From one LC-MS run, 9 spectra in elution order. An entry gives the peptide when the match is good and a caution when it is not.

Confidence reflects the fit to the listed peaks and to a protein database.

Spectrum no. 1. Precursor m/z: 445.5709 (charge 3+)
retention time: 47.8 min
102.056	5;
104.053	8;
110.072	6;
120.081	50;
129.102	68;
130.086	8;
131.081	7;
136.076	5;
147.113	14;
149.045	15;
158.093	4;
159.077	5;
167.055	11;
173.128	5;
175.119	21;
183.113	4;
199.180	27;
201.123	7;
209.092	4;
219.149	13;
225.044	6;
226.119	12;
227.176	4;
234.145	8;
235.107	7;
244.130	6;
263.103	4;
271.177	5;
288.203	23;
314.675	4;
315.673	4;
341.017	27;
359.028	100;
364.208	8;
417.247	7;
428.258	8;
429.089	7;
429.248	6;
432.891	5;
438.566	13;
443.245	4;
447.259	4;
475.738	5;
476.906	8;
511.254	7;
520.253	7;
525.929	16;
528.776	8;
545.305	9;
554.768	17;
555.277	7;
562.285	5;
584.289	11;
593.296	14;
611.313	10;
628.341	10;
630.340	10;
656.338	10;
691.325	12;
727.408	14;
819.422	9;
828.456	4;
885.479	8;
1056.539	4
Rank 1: LLSAMKEDAAASK [0.99]
Modifications: none | Mass error: -0.2 ppm | Bond coverage: 10 of 12 | Protein: Kinectin (Ktn1, Q61595) | Order taken from the database: none
Marked peaks:
102.056	5 [imm(E)];
104.053	8 [imm(M)];
110.072	6 [?];
120.081	50 [?];
129.102	68 [y1-H2O];
130.086	8 [y1-NH3];
131.081	7 [?];
136.076	5 [?];
147.113	14 [y1];
149.045	15 [?];
158.093	4 [?];
159.077	5 [?];
167.055	11 [?];
173.128	5 [?];
175.119	21 [?];
183.113	4 [?];
199.180	27 [a2];
201.123	7 [?];
209.092	4 [?];
219.149	13 [?];
225.044	6 [?];
226.119	12 [?];
227.176	4 [b2];
234.145	8 [y2];
235.107	7 [?];
244.130	6 [?];
263.103	4 [?];
271.177	5 [?];
288.203	23 [?];
314.675	4 [?];
315.673	4 [?];
341.017	27 [?];
359.028	100 [?];
364.208	8 [?];
417.247	7 [?];
428.258	8 [?];
429.089	7 [?];
429.248	6 [y5-H2O];
432.891	5 [?];
438.566	13 [?];
443.245	4 [?];
447.259	4 [y5];
475.738	5 [y9++];
476.906	8 [?];
511.254	7 [y10++];
520.253	7 [?];
525.929	16 [?];
528.776	8 [?];
545.305	9 [?];
554.768	17 [y11++];
555.277	7 [?];
562.285	5 [y6];
584.289	11 [?];
593.296	14 [?];
611.313	10 [y12++];
628.341	10 [?];
630.340	10 [?];
656.338	10 [?];
691.325	12 [y7];
727.408	14 [?];
819.422	9 [y8];
828.456	4 [?];
885.479	8 [?];
1056.539	4 [?]

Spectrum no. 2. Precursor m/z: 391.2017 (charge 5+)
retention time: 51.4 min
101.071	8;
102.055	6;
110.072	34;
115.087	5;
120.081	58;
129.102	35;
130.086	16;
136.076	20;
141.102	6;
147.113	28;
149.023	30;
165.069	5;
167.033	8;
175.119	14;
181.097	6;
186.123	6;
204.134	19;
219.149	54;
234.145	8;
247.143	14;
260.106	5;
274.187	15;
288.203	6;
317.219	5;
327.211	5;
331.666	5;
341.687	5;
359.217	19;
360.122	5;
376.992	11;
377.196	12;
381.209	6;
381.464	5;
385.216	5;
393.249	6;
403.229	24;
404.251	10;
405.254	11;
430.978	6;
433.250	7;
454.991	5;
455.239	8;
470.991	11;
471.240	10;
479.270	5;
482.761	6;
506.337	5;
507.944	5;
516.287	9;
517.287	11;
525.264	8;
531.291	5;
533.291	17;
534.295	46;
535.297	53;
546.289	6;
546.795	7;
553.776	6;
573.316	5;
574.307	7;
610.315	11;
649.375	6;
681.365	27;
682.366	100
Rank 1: APM[Oxidation]DSHGLRPVLHYQSK [0.90]
Modifications: oxidation on M3 | Mass error: -0.7 ppm | Bond coverage: 8 of 16 | Protein: Integrin alpha-5 (Itga5, P11688) | Order taken from the database: P2-M3, S5-H6, G7-L12, Y14-Q15
Marked peaks:
101.071	8 [imm(Q)];
102.055	6 [?];
110.072	34 [imm(H)];
115.087	5 [?];
120.081	58 [?];
129.102	35 [y1-H2O];
130.086	16 [y1-NH3];
136.076	20 [imm(Y)];
141.102	6 [a2];
147.113	28 [y1];
149.023	30 [?];
165.069	5 [?];
167.033	8 [?];
175.119	14 [?];
181.097	6 [?];
186.123	6 [?];
204.134	19 [?];
219.149	54 [?];
234.145	8 [y2];
247.143	14 [?];
260.106	5 [?];
274.187	15 [?];
288.203	6 [?];
317.219	5 [?];
327.211	5 [?];
331.666	5 [y5++];
341.687	5 [?];
359.217	19 [?];
360.122	5 [?];
376.992	11 [y16^5];
377.196	12 [y16^5 isotope];
381.209	6 [?];
381.464	5 [?];
385.216	5 [?];
393.249	6 [?];
403.229	24 [?];
404.251	10 [?];
405.254	11 [?];
430.978	6 [?];
433.250	7 [y11+++];
454.991	5 [?];
455.239	8 [?];
470.991	11 [?];
471.240	10 [?];
479.270	5 [?];
482.761	6 [?];
506.337	5 [?];
507.944	5 [y13+++];
516.287	9 [?];
517.287	11 [?];
525.264	8 [y4];
531.291	5 [?];
533.291	17 [?];
534.295	46 [?];
535.297	53 [?];
546.289	6 [y14+++];
546.795	7 [?];
553.776	6 [?];
573.316	5 [?];
574.307	7 [?];
610.315	11 [?];
649.375	6 [y11++];
681.365	27 [?];
682.366	100 [?]

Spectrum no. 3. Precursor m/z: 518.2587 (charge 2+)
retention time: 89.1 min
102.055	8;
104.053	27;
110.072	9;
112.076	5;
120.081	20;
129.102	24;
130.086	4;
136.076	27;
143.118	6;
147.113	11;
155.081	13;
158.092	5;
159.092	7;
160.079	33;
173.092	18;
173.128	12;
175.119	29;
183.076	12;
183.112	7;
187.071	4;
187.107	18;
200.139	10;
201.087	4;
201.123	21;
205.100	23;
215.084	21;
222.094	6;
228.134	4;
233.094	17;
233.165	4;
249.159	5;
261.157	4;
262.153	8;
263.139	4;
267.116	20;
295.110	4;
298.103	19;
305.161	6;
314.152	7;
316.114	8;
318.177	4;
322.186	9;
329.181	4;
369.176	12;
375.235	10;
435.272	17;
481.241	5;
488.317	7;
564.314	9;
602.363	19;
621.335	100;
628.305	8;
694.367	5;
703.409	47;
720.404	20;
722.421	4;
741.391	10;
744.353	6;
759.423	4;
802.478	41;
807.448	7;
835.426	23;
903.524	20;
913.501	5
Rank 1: EADVGELFR [0.99]
Modifications: none | Mass error: -0.4 ppm | Bond coverage: 7 of 8 | Protein: Fer-1-like protein 4 (Fer1l4, A3KGK3) | Order taken from the database: E1-A2
Marked peaks:
102.055	8 [a1];
104.053	27 [?];
110.072	9 [?];
112.076	5 [?];
120.081	20 [imm(F)];
129.102	24 [?];
130.086	4 [?];
136.076	27 [?];
143.118	6 [?];
147.113	11 [?];
155.081	13 [?];
158.092	5 [y1-NH3];
159.092	7 [?];
160.079	33 [?];
173.092	18 [a2];
173.128	12 [?];
175.119	29 [y1];
183.076	12 [b2-H2O];
183.112	7 [?];
187.071	4 [?];
187.107	18 [?];
200.139	10 [?];
201.087	4 [b2];
201.123	21 [?];
205.100	23 [?];
215.084	21 [?];
222.094	6 [?];
228.134	4 [?];
233.094	17 [?];
233.165	4 [?];
249.159	5 [?];
261.157	4 [?];
262.153	8 [?];
263.139	4 [?];
267.116	20 [?];
295.110	4 [?];
298.103	19 [b3-H2O];
305.161	6 [y2-NH3];
314.152	7 [?];
316.114	8 [b3];
318.177	4 [?];
322.186	9 [y2];
329.181	4 [?];
369.176	12 [?];
375.235	10 [?];
435.272	17 [y3];
481.241	5 [?];
488.317	7 [?];
564.314	9 [y4];
602.363	19 [?];
621.335	100 [y5];
628.305	8 [?];
694.367	5 [?];
703.409	47 [?];
720.404	20 [y6];
722.421	4 [?];
741.391	10 [?];
744.353	6 [?];
759.423	4 [?];
802.478	41 [?];
807.448	7 [?];
835.426	23 [y7];
903.524	20 [?];
913.501	5 [?]

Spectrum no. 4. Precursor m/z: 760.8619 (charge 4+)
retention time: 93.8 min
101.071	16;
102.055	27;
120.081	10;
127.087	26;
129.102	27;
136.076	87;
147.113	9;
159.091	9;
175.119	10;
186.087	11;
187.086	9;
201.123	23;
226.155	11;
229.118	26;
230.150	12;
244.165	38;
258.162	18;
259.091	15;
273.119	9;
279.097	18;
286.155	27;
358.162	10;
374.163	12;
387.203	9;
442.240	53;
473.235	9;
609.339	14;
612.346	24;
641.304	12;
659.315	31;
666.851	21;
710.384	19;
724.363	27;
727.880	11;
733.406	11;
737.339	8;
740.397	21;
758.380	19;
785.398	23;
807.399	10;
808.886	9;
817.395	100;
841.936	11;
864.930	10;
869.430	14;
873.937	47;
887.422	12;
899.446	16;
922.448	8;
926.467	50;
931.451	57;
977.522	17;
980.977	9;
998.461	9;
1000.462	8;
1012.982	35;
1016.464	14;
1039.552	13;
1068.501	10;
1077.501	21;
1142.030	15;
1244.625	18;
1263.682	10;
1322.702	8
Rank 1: VWTSGQVEEYDLDADDINSRVEM[Oxidation]KPK [0.99]
Modifications: oxidation on M23 | Mass error: +1.8 ppm | Bond coverage: 14 of 25 | Protein: Aquaporin-1 (Aqp1, Q02013) | Order taken from the database: V1-W2, S4-Q6, D13-A14, I17-K24
Marked peaks:
101.071	16 [imm(Q)];
102.055	27 [imm(E)];
120.081	10 [?];
127.087	26 [?];
129.102	27 [y1-H2O];
136.076	87 [imm(Y)];
147.113	9 [y1];
159.091	9 [imm(W)];
175.119	10 [?];
186.087	11 [int(GQ)];
187.086	9 [?];
201.123	23 [int(VE-CO)];
226.155	11 [y2-H2O];
229.118	26 [int(VE)];
230.150	12 [?];
244.165	38 [y2];
258.162	18 [a2];
259.091	15 [int(EE)];
273.119	9 [int(SGQ)];
279.097	18 [int(YD)];
286.155	27 [b2];
358.162	10 [int(VEE)];
374.163	12 [?];
387.203	9 [b3];
442.240	53 [?];
473.235	9 [?];
609.339	14 [y10++];
612.346	24 [?];
641.304	12 [b6-H2O];
659.315	31 [b6];
666.851	21 [y11++];
710.384	19 [?];
724.363	27 [y12++];
727.880	11 [?];
733.406	11 [?];
737.339	8 [?];
740.397	21 [?];
758.380	19 [b7];
785.398	23 [y14-CH4SO++];
807.399	10 [?];
808.886	9 [y14-NH3++];
817.395	100 [y14++];
841.936	11 [y15-CH4SO++];
864.930	10 [y15-H2O++];
869.430	14 [?];
873.937	47 [y15++];
887.422	12 [b8];
899.446	16 [y16-CH4SO++];
922.448	8 [y16-H2O++];
926.467	50 [?];
931.451	57 [y16++];
977.522	17 [?];
980.977	9 [y17-CH4SO++];
998.461	9 [b9-H2O];
1000.462	8 [?];
1012.982	35 [y17++];
1016.464	14 [b9];
1039.552	13 [?];
1068.501	10 [y18-H2O++];
1077.501	21 [y18++];
1142.030	15 [y19++];
1244.625	18 [?];
1263.682	10 [?];
1322.702	8 [?]

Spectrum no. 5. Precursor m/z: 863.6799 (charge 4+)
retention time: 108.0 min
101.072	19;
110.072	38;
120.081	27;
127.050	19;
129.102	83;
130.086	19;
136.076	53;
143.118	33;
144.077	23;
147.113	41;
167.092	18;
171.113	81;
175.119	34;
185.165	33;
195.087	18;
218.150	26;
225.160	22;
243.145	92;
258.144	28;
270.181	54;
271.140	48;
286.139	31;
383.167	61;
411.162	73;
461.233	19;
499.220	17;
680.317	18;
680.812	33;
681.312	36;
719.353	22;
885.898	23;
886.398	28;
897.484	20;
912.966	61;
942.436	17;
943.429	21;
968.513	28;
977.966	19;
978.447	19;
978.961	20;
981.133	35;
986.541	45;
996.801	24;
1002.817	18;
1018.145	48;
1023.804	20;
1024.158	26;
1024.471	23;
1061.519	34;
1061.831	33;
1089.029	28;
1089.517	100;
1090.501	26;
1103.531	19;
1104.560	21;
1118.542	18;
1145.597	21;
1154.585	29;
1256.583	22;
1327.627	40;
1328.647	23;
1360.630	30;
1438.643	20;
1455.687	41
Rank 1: VAVIQFSEDSKM[Oxidation]EFPLNAHFSKDEVQNAVR [0.60]
Marked peaks:
101.072	19 [imm(Q)];
110.072	38 [imm(H)];
120.081	27 [imm(F)];
127.050	19 [?];
129.102	83 [?];
130.086	19 [?];
136.076	53 [?];
143.118	33 [a2];
144.077	23 [?];
147.113	41 [?];
167.092	18 [?];
171.113	81 [b2];
175.119	34 [y1];
185.165	33 [?];
195.087	18 [?];
218.150	26 [?];
225.160	22 [?];
243.145	92 [?];
258.144	28 [?];
270.181	54 [b3];
271.140	48 [?];
286.139	31 [?];
383.167	61 [?];
411.162	73 [?];
461.233	19 [?];
499.220	17 [?];
680.317	18 [?];
680.812	33 [?];
681.312	36 [?];
719.353	22 [?];
885.898	23 [?];
886.398	28 [?];
897.484	20 [?];
912.966	61 [y16++];
942.436	17 [?];
943.429	21 [?];
968.513	28 [?];
977.966	19 [?];
978.447	19 [?];
978.961	20 [?];
981.133	35 [y25+++];
986.541	45 [?];
996.801	24 [?];
1002.817	18 [?];
1018.145	48 [?];
1023.804	20 [y26+++];
1024.158	26 [?];
1024.471	23 [?];
1061.519	34 [y27+++];
1061.831	33 [?];
1089.029	28 [?];
1089.517	100 [?];
1090.501	26 [?];
1103.531	19 [?];
1104.560	21 [?];
1118.542	18 [?];
1145.597	21 [y10];
1154.585	29 [?];
1256.583	22 [?];
1327.627	40 [?];
1328.647	23 [?];
1360.630	30 [?];
1438.643	20 [?];
1455.687	41 [?]

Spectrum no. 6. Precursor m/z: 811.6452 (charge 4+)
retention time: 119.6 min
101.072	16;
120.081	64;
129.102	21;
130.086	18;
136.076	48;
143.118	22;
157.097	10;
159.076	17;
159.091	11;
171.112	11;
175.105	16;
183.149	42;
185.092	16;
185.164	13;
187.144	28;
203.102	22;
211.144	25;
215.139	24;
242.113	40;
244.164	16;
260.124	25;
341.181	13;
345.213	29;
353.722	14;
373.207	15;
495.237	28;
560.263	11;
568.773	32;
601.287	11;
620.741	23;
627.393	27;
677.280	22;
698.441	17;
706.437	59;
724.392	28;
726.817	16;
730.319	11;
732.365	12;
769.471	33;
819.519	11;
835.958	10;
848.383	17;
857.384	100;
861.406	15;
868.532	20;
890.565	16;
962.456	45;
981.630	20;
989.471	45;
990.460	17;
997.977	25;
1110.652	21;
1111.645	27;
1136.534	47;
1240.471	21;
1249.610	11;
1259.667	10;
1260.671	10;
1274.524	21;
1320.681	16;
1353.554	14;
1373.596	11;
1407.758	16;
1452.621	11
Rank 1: EGFREEIQFIAPIPDKVGWGEEDSEHTK [0.90]
Modifications: none | Mass error: -0.1 ppm | Bond coverage: 9 of 27 | Protein: Synemin (Synm, Q70IV5) | Order taken from the database: E1-I7, P12-I13, P14-K16, G18-D23, S24-K28
Marked peaks:
101.072	16 [imm(Q)];
120.081	64 [imm(F)];
129.102	21 [y1-H2O];
130.086	18 [y1-NH3];
136.076	48 [?];
143.118	22 [?];
157.097	10 [?];
159.076	17 [a2];
159.091	11 [imm(W)];
171.112	11 [?];
175.105	16 [?];
183.149	42 [?];
185.092	16 [?];
185.164	13 [?];
187.144	28 [?];
203.102	22 [?];
211.144	25 [?];
215.139	24 [?];
242.113	40 [?];
244.164	16 [?];
260.124	25 [?];
341.181	13 [int(PDK)];
345.213	29 [?];
353.722	14 [?];
373.207	15 [?];
495.237	28 [b8++];
560.263	11 [b9-NH3++];
568.773	32 [b9++];
601.287	11 [y5];
620.741	23 [?];
627.393	27 [?];
677.280	22 [?];
698.441	17 [?];
706.437	59 [?];
724.392	28 [?];
726.817	16 [?];
730.319	11 [b6-H2O];
732.365	12 [?];
769.471	33 [?];
819.519	11 [?];
835.958	10 [?];
848.383	17 [y15-H2O++];
857.384	100 [y15++];
861.406	15 [b7];
868.532	20 [?];
890.565	16 [?];
962.456	45 [y17++];
981.630	20 [?];
989.471	45 [b8];
990.460	17 [?];
997.977	25 [y18++];
1110.652	21 [?];
1111.645	27 [?];
1136.534	47 [b9];
1240.471	21 [?];
1249.610	11 [b10];
1259.667	10 [?];
1260.671	10 [?];
1274.524	21 [y11];
1320.681	16 [b11];
1353.554	14 [?];
1373.596	11 [y12];
1407.758	16 [?];
1452.621	11 [?]
Probable second peptide in the scan: TGSETHSDFYDIVLVAAPLNRK (3+), giving 627.39 is y5; 769.47 is y7; 868.53 is y8; 1240.47 is b11; 1353.55 is b12; 1452.62 is b13

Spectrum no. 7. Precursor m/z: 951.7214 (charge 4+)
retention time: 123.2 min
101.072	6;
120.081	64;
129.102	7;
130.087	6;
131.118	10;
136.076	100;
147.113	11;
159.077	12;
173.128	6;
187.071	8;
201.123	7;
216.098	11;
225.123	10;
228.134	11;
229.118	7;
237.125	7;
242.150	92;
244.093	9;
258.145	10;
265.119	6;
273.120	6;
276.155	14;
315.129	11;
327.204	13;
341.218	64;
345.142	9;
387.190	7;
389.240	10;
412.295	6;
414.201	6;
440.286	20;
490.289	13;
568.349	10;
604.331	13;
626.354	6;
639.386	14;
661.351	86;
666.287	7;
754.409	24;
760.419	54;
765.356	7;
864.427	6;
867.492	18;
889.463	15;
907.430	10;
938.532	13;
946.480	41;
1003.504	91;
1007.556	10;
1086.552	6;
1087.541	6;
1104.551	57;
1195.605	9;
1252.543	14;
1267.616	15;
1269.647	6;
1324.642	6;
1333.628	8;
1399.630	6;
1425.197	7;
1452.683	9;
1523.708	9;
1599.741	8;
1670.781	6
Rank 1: LQVVQADIASIDSDAVVHPTNTDFYTGGEVGNTLEK [0.99]
Modifications: none | Mass error: +0.7 ppm | Bond coverage: 22 of 35 | Protein: Core histone macro-H2A.1 (Macroh2a1, Q9QZQ8) | Order taken from the database: L1-Q2, S10-T22
Marked peaks:
101.072	6 [imm(Q)];
120.081	64 [imm(F)];
129.102	7 [y1-H2O];
130.087	6 [y1-NH3];
131.118	10 [?];
136.076	100 [imm(Y)];
147.113	11 [y1];
159.077	12 [int(AS)];
173.128	6 [int(SI-CO)];
187.071	8 [int(AD)];
201.123	7 [int(SI)];
216.098	11 [int(TN)];
225.123	10 [b2-NH3];
228.134	11 [int(QV)];
229.118	7 [int(DI)];
237.125	7 [int(YT-CO)];
242.150	92 [b2];
244.093	9 [int(GGE)];
258.145	10 [y2-H2O];
265.119	6 [int(YT)];
273.120	6 [int(GNT)];
276.155	14 [y2];
315.129	11 [int(QAD)];
327.204	13 [int(QVV)];
341.218	64 [b3];
345.142	9 [int(TGGE)];
387.190	7 [int(DIAS)];
389.240	10 [y3];
412.295	6 [a4];
414.201	6 [int(VQAD)];
440.286	20 [b4];
490.289	13 [y4];
568.349	10 [b5];
604.331	13 [y5];
626.354	6 [?];
639.386	14 [b6];
661.351	86 [y6];
666.287	7 [?];
754.409	24 [b7];
760.419	54 [y7];
765.356	7 [y14++];
864.427	6 [?];
867.492	18 [b8];
889.463	15 [y8];
907.430	10 [?];
938.532	13 [b9];
946.480	41 [y9];
1003.504	91 [y10];
1007.556	10 [b10-H2O];
1086.552	6 [y11-H2O];
1087.541	6 [?];
1104.551	57 [y11];
1195.605	9 [b23++];
1252.543	14 [?];
1267.616	15 [y12];
1269.647	6 [?];
1324.642	6 [?];
1333.628	8 [?];
1399.630	6 [?];
1425.197	7 [?];
1452.683	9 [?];
1523.708	9 [?];
1599.741	8 [?];
1670.781	6 [?]

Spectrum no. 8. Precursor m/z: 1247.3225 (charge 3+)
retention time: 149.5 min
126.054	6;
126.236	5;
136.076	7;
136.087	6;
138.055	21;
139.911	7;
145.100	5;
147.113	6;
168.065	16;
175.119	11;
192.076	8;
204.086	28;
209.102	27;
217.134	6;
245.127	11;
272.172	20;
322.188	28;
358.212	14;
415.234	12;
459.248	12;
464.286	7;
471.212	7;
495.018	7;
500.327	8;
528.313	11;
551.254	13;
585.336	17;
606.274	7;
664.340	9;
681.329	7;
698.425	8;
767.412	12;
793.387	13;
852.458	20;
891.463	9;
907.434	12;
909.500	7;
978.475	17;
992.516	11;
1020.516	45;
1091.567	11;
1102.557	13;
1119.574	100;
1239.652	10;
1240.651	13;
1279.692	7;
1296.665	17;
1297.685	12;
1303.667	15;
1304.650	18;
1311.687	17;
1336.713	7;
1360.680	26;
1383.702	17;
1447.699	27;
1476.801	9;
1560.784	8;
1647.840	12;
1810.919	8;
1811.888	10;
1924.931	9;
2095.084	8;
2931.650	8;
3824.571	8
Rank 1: AHLNDLENIVPFLGIGLLYSLSGPDLSTALM[Oxidation]HFR [0.99]
Modifications: oxidation on M31 | Mass error: +0.4 ppm | Bond coverage: 22 of 33 | Protein: Microsomal glutathione S-transferase 1 (Mgst1, Q91VS7) | Order taken from the database: A1-H2, N4-D5, P11-L13, I15-G16, L17-Y19, P24-D25, T28-L30, H32-F33
Marked peaks:
126.054	6 [?];
126.236	5 [?];
136.076	7 [imm(Y)];
136.087	6 [?];
138.055	21 [?];
139.911	7 [?];
145.100	5 [?];
147.113	6 [?];
168.065	16 [?];
175.119	11 [y1];
192.076	8 [?];
204.086	28 [?];
209.102	27 [b2];
217.134	6 [int(PF-CO)];
245.127	11 [int(PF)];
272.172	20 [?];
322.188	28 [b3];
358.212	14 [int(PFL)];
415.234	12 [int(PFLG)];
459.248	12 [y3];
464.286	7 [?];
471.212	7 [?];
495.018	7 [?];
500.327	8 [?];
528.313	11 [?];
551.254	13 [b5];
585.336	17 [int(PFLGIG)];
606.274	7 [y4];
664.340	9 [b6];
681.329	7 [?];
698.425	8 [?];
767.412	12 [b14++];
793.387	13 [b7];
852.458	20 [b16++];
891.463	9 [y7];
907.434	12 [b8];
909.500	7 [?];
978.475	17 [y8];
992.516	11 [a9];
1020.516	45 [b9];
1091.567	11 [y9];
1102.557	13 [b10-NH3];
1119.574	100 [b10];
1239.652	10 [y11-CH4SO];
1240.651	13 [y11-CH4SO isotope];
1279.692	7 [?];
1296.665	17 [y12-CH4SO];
1297.685	12 [?];
1303.667	15 [y11];
1304.650	18 [?];
1311.687	17 [?];
1336.713	7 [?];
1360.680	26 [y12];
1383.702	17 [y13-CH4SO];
1447.699	27 [y13];
1476.801	9 [b13];
1560.784	8 [y14];
1647.840	12 [y15];
1810.919	8 [?];
1811.888	10 [?];
1924.931	9 [?];
2095.084	8 [?];
2931.650	8 [?];
3824.571	8 [?]

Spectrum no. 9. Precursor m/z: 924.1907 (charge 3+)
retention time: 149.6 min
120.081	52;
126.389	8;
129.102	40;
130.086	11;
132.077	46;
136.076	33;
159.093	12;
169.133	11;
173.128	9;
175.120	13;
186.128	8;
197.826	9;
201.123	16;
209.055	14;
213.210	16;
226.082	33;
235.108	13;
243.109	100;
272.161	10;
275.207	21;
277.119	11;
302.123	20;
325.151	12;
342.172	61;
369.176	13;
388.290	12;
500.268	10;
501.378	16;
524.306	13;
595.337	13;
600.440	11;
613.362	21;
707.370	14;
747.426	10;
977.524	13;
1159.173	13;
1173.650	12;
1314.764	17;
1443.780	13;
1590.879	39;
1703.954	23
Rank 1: NQVLLDLASLIFEEQQSLEVILKK [0.90]
Modifications: none | Mass error: -0.9 ppm | Bond coverage: 10 of 23 | Protein: cGMP-specific 3',5'-cyclic phosphodiesterase (Pde5a, Q8CG03) | Order taken from the database: N1-Q2, L4-L10, E14-E19
Marked peaks:
120.081	52 [imm(F)];
126.389	8 [?];
129.102	40 [y1-H2O];
130.086	11 [y1-NH3];
132.077	46 [?];
136.076	33 [?];
159.093	12 [?];
169.133	11 [?];
173.128	9 [int(SL-CO)];
175.120	13 [?];
186.128	8 [?];
197.826	9 [?];
201.123	16 [int(SL)];
209.055	14 [?];
213.210	16 [?];
226.082	33 [b2-NH3];
235.108	13 [?];
243.109	100 [b2];
272.161	10 [int(LAS)];
275.207	21 [y2];
277.119	11 [int(FE)];
302.123	20 [?];
325.151	12 [b3-NH3];
342.172	61 [b3];
369.176	13 [?];
388.290	12 [y3];
500.268	10 [?];
501.378	16 [y4];
524.306	13 [?];
595.337	13 [?];
600.440	11 [y5];
613.362	21 [?];
707.370	14 [?];
747.426	10 [?];
977.524	13 [?];
1159.173	13 [?];
1173.650	12 [?];
1314.764	17 [y11];
1443.780	13 [y12];
1590.879	39 [y13];
1703.954	23 [y14]

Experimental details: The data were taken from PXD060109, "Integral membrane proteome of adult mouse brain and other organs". Taxon: Mus musculus. Sample details: genotype: wild type; material: bladder; extract: integral membrane fraction (carbonate-extracted); time: adult. The proteins underwent trypsin digestion.